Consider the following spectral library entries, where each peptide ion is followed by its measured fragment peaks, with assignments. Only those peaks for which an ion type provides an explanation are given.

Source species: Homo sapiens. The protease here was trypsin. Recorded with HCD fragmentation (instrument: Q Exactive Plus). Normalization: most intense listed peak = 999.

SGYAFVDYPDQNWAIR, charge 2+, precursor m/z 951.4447
136.0755 369 Imm-Y
175.1187 127 y1
219.1124 99 internal AF
292.1284 69 internal GYA
308.1230 329 b3
361.1493 100 b4-H2O
362.1693 85 internal FVD
379.1602 303 b4
382.1725 38 internal YAF
433.2068 72 internal AFVD
498.2325 140 a5
508.2181 41 b5-H2O
526.2277 133 b5
787.4213 201 y6
999.4991 999 y8
1162.5621 544 y9
1277.5929 614 y10
1376.6599 395 y11
1523.7202 193 y12
1594.7469 66 y13
How sure: 99%